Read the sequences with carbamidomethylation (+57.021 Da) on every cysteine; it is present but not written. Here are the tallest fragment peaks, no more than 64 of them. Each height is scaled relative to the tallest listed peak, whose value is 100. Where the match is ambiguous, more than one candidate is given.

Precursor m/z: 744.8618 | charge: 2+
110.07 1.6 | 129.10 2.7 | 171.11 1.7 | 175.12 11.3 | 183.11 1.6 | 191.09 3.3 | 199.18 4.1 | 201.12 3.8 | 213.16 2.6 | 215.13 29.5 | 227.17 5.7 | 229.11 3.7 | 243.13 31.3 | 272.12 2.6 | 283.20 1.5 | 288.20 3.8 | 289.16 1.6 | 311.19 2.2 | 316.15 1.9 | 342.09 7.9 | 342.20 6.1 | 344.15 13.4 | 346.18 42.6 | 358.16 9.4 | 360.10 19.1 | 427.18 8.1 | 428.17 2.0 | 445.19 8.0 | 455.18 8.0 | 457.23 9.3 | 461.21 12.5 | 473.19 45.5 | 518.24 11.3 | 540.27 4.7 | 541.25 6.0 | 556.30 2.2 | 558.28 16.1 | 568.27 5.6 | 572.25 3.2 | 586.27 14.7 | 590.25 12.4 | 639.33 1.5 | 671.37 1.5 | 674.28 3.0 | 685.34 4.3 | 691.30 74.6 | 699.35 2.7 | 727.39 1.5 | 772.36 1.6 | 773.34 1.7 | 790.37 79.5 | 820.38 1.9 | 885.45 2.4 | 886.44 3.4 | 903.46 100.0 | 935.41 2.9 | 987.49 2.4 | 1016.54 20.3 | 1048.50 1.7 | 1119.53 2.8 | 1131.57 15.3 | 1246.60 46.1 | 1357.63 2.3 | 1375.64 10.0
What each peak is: [(342.09, "internal-EDD-H2O"), (342.20, "internal-DIL"), (344.15, "internal-DDI"), (346.18, "y3"), (358.16, "b3"), (360.10, "internal-EDD"), (445.19, "a4"), (455.18, "b4-H2O"), (457.23, "internal-DDIL"), (461.21, "y4"), (473.19, "b4"), (558.28, "a5"), (568.27, "b5-H2O"), (586.27, "b5"), (590.25, "y5"), (674.28, "y6-NH3"), (691.30, "y6"), (699.35, "b6"), (772.36, "y7-H2O"), (773.34, "y7-NH3"), (790.37, "y7"), (885.45, "y8-H2O"), (886.44, "y8-NH3"), (903.46, "y8"), (1016.54, "y9"), (1131.57, "y10"), (1246.60, "y11"), (1357.63, "y12-H2O"), (1375.64, "y12")]
Assignment: IEDDILVTEDGNR (confident)
Modifications: none | Molecular formula: C61H101N17O26 | Monoisotopic mass: 1487.7104 Da | Matched intensity: 77% | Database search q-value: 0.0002 | Residues whose order the peaks leave open: G11-R13

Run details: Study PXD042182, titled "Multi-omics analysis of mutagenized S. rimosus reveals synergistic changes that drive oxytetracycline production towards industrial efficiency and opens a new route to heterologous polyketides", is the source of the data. Species of origin: Streptomyces rimosus subsp. rimosus. Digestion enzyme: trypsin. The peptides were measured on Q Exactive HF. Note that fragments of known charge are reported as if singly charged.